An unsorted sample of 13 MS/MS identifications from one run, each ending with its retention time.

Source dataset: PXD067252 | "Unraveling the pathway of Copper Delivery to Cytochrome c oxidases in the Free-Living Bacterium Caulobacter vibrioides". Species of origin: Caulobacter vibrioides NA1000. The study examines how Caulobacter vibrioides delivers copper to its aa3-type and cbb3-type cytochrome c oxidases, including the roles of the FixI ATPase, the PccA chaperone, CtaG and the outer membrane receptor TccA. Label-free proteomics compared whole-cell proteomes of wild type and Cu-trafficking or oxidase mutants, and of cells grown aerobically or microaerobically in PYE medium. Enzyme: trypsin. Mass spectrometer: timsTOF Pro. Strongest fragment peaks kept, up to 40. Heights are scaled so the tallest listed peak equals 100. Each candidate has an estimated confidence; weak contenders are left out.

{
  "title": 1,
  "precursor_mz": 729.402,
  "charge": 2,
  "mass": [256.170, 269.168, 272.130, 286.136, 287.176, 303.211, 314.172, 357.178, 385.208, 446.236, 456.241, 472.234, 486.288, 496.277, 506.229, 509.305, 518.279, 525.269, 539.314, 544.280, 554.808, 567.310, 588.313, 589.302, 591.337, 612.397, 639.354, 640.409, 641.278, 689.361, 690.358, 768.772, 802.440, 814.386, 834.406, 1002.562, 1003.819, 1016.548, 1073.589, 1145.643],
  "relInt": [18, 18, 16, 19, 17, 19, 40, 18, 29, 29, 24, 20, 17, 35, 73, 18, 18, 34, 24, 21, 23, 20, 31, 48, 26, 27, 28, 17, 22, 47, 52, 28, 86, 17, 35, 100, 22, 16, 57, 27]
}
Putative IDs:
  LAEAASLLTAAVDGR, 99%
Matched peaks: {"b3+": 314.17, "internal-AAVD": 357.18, "b4+": 385.21, "y4+": 446.24, "b5+": 456.24, "b6-H2O+": 525.27, "y6+": 588.31, "y7+": 689.36, "y8+": 802.44, "y10+": 1002.56, "y11+": 1073.59}
Retention time: 41.0 min

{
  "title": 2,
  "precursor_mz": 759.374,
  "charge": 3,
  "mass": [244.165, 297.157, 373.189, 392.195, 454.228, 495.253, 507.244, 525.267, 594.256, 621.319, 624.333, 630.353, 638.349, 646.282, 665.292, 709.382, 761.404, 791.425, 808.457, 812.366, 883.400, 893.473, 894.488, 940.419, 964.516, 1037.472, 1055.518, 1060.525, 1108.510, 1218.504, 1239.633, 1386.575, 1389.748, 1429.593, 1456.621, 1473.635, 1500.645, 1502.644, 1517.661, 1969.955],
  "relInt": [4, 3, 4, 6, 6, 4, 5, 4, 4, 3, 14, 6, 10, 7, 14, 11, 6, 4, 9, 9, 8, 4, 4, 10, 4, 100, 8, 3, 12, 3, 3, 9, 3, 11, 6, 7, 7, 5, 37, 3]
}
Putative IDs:
  LAPENIAVSC(cam)IAPGAFASDMNK, 99%
Matched peaks: {"internal-APGA": 297.16, "internal-PGAF": 373.19, "y3+": 392.20, "internal-PENI": 454.23, "b5+": 525.27, "y5+": 594.26, "b6-NH3+": 621.32, "internal-PENIAV": 624.33, "b6+": 638.35, "y6+": 665.29, "b7+": 709.38, "b8-NH3+": 791.43, "b8+": 808.46, "y7+": 812.37, "y8+": 883.40, "y9+": 940.42, "y10+": 1037.47, "b10+": 1055.52, "y11+": 1108.51, "b12+": 1239.63}
Retention time: 41.1 min

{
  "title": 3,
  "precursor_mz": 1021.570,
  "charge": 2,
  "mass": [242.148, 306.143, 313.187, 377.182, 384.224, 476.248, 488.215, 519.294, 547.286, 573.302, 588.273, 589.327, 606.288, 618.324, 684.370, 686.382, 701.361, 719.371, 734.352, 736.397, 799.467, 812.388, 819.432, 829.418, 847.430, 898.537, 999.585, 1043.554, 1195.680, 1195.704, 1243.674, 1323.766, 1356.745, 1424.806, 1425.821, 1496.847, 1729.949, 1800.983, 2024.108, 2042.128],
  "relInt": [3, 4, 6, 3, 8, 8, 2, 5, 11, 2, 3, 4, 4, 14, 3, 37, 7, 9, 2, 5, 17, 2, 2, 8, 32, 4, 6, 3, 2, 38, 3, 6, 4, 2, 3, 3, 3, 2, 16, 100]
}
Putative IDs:
  LQAAYATQPVTVLPISVDR, 99%
Matched peaks: {"b2+": 242.15, "internal-AAY": 306.14, "b3+": 313.19, "internal-AAYA": 377.18, "b4+": 384.22, "y4+": 476.25, "a5+": 519.29, "b5+": 547.29, "y5+": 589.33, "b6+": 618.32, "y6+": 686.38, "b7-H2O+": 701.36, "b7+": 719.37, "y7+": 799.47, "a8+": 819.43, "b8-H2O+": 829.42, "b8+": 847.43, "y8+": 898.54, "y9+": 999.59, "b10+": 1043.55, "y11+": 1195.70, "b12+": 1243.67, "y12+": 1323.77, "b13+": 1356.75, "y13+": 1424.81, "y13+ 13C": 1425.82, "y16+": 1729.95, "y17+": 1800.98, "prec+": 2042.13}
Retention time: 41.3 min

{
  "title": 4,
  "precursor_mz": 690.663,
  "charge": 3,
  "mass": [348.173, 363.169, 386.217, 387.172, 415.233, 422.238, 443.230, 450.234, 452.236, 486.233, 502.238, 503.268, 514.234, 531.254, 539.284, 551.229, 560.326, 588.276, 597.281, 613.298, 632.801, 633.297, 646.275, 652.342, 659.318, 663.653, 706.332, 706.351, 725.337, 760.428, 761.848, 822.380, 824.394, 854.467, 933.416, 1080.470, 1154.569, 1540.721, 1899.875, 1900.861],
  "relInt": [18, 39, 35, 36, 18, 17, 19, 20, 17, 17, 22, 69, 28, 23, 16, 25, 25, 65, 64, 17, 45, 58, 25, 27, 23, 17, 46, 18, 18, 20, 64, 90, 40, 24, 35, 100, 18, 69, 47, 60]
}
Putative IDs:
  GLM(ox)NVQFAIEEPHSDNPR, 99%
Matched peaks: {"y6++": 363.17, "y3+": 386.22, "a5+": 503.27, "b5-NH3+": 514.23, "b5+": 531.25, "y5+": 588.28, "y10++": 597.28, "y11++": 632.80, "y11++ 13C": 633.30, "b6+": 659.32, "y12++": 706.33, "y6+": 725.34, "y13-NH3++": 761.85, "y7+": 822.38, "y8-H2O+": 933.42, "y9+": 1080.47, "y16+": 1899.88}
Retention time: 34.2 min

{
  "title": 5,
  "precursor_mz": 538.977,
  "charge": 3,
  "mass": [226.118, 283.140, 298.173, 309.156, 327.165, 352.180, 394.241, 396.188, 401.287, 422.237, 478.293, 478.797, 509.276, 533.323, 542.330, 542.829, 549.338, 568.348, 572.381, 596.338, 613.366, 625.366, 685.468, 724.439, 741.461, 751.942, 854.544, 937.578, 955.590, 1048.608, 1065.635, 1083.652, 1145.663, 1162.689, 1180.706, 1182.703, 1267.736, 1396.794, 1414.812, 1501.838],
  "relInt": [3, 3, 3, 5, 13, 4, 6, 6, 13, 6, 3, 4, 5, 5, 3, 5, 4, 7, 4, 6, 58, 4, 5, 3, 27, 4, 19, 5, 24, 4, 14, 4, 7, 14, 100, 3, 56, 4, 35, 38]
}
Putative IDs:
  LSFSPQTLKPDLLR, 99%
Matched peaks: {"internal-PQ": 226.12, "internal-PQT-H2O": 309.16, "internal-PQT": 327.17, "y3+": 401.29, "y9-H2O++": 533.32, "y9++": 542.33, "internal-PQTLK": 568.35, "y5-NH3+": 596.34, "y5+": 613.37, "y11-H2O++": 625.37, "y6-NH3+": 724.44, "y6+": 741.46, "y7+": 854.54, "y8-H2O+": 937.58, "y8+": 955.59, "y9-H2O+": 1065.64, "y9+": 1083.65, "y10-H2O+": 1162.69, "y10+": 1180.71, "y11+": 1267.74, "y12-H2O+": 1396.79, "y12+": 1414.81, "y13+": 1501.84}
Retention time: 39.0 min

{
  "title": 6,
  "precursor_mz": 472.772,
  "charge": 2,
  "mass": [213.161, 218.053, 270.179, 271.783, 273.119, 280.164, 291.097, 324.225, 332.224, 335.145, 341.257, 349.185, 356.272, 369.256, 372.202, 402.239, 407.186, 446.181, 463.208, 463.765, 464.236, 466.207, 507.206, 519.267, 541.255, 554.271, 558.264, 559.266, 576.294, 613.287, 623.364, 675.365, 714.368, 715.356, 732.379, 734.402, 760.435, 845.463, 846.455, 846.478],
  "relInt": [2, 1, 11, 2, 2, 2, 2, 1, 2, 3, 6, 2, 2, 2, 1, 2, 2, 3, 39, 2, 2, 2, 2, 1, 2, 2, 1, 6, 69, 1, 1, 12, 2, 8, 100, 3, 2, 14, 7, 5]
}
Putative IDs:
  VLGVIGAC(cam)R, 99%
Matched peaks: {"b2+": 213.16, "b3+": 270.18, "y2+": 335.15, "a4+": 341.26, "b4+": 369.26, "y4-NH3+": 446.18, "y4+": 463.21, "prec-H2O++": 463.77, "y5-NH3+": 559.27, "y5+": 576.29, "y6+": 675.37, "y7-NH3+": 715.36, "y7+": 732.38, "y8+": 845.46}
Retention time: 29.3 min

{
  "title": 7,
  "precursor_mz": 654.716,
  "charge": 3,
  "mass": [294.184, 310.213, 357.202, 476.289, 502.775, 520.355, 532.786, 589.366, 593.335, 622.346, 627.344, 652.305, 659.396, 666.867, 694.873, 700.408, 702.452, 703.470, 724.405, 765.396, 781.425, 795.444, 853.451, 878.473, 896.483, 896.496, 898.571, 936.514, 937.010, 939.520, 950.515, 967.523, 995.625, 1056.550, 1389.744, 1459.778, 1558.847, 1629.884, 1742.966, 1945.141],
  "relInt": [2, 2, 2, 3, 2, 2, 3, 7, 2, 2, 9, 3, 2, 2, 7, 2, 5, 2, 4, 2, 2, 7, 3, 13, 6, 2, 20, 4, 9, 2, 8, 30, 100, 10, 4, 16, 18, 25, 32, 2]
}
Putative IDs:
  LLREDPATAPPVLLLTSR, 99%
Matched peaks: {"internal-PVL": 310.21, "y4+": 476.29, "b10++": 532.79, "y5+": 589.37, "b12-NH3++": 622.35, "b5+": 627.34, "y13-H2O++": 659.40, "y6+": 702.45, "b6+": 724.41, "y15-H2O++": 781.43, "b7+": 795.44, "b8-H2O+": 878.47, "b8+": 896.48, "y8+": 898.57, "a9+": 939.52, "b9+": 967.52, "y9+": 995.63}
Retention time: 40.6 min

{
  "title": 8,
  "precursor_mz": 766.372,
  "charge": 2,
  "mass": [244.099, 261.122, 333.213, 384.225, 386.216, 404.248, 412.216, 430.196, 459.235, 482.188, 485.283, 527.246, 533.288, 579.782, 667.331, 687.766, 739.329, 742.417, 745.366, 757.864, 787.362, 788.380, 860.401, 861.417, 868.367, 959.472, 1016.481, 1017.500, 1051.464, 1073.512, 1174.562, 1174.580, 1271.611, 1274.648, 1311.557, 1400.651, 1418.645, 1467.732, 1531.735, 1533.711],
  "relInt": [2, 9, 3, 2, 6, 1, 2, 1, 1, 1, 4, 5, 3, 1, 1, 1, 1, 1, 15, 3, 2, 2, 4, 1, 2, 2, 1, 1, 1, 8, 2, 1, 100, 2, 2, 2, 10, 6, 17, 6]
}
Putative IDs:
  IM(ox)PTGGVDPDEASVK, 99%
Matched peaks: {"b2+": 261.12, "y3+": 333.21, "y4+": 404.25, "internal-PTGGV": 412.22, "b4+": 459.24, "internal-PTGGVD": 527.25, "y5+": 533.29, "y7+": 745.37, "prec-NH3++": 757.86, "b8+": 787.36, "y8+": 860.40, "y9+": 959.47, "y10+": 1016.48, "y11+": 1073.51, "y12+": 1174.56, "y13+": 1271.61, "y14-H2O+": 1400.65, "y14+": 1418.65, "prec+": 1531.74}
Retention time: 25.1 min

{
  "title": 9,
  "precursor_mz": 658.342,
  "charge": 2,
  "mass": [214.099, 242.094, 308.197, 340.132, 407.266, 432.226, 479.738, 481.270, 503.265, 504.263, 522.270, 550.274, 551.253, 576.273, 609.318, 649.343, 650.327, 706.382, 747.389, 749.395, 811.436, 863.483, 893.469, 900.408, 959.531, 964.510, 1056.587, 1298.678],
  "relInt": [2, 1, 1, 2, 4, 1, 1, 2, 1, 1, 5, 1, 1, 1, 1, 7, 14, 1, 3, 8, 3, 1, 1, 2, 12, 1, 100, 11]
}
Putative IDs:
  QMPPLVFAGEAR, 99%
Matched peaks: {"b2-H2O+": 242.09, "internal-PPL": 308.20, "b3-NH3+": 340.13, "internal-PPLV": 407.27, "y4+": 432.23, "y5+": 503.27, "b5-NH3+": 550.27, "prec-H2O++": 649.34, "y6+": 650.33, "y7+": 749.40, "y9+": 959.53, "y10+": 1056.59}
Retention time: 38.5 min

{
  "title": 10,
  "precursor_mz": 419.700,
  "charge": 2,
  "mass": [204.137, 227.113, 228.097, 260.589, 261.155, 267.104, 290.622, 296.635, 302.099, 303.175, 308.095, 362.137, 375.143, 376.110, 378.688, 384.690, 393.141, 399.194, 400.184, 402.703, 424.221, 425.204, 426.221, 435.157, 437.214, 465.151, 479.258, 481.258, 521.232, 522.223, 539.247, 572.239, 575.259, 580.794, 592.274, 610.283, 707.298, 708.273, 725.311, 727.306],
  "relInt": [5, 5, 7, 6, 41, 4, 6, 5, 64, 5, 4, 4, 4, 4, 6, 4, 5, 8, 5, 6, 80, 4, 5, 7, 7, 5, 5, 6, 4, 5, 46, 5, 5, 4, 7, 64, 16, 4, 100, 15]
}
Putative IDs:
  LDADYGGK, 99%
Matched peaks: {"y2+": 204.14, "y3+": 261.16, "y6-H2O++": 296.64, "internal-DAD": 302.10, "internal-DYGG": 393.14, "y4+": 424.22, "y5-H2O+": 521.23, "y5-NH3+": 522.22, "y5+": 539.25, "y6-H2O+": 592.27, "y6+": 610.28, "y7-H2O+": 707.30, "y7-NH3+": 708.27, "y7+": 725.31}
Retention time: 16.5 min

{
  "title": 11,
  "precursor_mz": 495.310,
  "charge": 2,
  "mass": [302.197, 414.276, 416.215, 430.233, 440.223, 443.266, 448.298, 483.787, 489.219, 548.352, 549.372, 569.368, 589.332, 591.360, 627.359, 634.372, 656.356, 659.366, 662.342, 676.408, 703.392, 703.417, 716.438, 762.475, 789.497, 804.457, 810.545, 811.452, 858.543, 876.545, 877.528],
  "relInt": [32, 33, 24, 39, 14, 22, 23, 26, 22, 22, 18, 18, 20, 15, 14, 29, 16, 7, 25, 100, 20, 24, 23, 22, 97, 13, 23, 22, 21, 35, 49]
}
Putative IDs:
  ISLQFLIR, 99%
Matched peaks: {"y4+": 548.35, "b5+": 589.33, "y5+": 676.41, "y6+": 789.50, "y7+": 876.55}
Retention time: 42.9 min

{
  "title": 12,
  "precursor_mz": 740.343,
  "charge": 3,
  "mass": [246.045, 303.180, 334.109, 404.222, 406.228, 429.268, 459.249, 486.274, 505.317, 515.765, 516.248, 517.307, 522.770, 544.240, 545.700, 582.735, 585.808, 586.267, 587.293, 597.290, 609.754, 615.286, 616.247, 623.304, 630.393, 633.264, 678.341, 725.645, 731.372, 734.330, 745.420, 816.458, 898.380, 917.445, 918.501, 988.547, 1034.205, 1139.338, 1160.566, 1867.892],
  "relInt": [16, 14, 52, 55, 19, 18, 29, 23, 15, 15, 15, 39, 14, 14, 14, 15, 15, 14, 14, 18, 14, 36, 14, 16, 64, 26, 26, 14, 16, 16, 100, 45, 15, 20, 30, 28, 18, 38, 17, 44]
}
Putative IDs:
  DAM(ox)PIADEAGDEATADLLTQR, 99%
Matched peaks: {"y2+": 303.18, "b3+": 334.11, "y3+": 404.22, "y8++": 459.25, "a5+": 516.25, "y4+": 517.31, "b5+": 544.24, "internal-PIADEA": 597.29, "b6+": 615.29, "y5+": 630.39, "prec-H2O+++": 734.33, "y6+": 745.42, "y7+": 816.46, "y9+": 988.55, "y18-H2O+": 1867.89}
Retention time: 37.5 min

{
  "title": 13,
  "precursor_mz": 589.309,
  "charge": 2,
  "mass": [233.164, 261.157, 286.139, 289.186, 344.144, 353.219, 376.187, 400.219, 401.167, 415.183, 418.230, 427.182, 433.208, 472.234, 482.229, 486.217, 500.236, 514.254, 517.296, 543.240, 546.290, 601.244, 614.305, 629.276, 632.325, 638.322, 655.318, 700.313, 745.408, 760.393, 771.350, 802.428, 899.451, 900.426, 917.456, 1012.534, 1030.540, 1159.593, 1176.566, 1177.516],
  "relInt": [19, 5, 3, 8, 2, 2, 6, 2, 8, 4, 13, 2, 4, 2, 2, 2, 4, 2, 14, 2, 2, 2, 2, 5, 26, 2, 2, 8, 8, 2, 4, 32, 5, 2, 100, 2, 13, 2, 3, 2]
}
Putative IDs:
  FLDGLDVEAAK, 99%
Matched peaks: {"a2+": 233.16, "b2+": 261.16, "internal-LDG": 286.14, "y3+": 289.19, "internal-DVE": 344.14, "b3+": 376.19, "y4-H2O+": 400.22, "internal-DGLD": 401.17, "internal-DVEA": 415.18, "y4+": 418.23, "b4+": 433.21, "y5+": 517.30, "b5+": 546.29, "y6+": 632.33, "y7+": 745.41, "b7+": 760.39, "y8+": 802.43, "y9-H2O+": 899.45, "y9-NH3+": 900.43, "y9+": 917.46, "y10-H2O+": 1012.53, "y10+": 1030.54}
Retention time: 37.1 min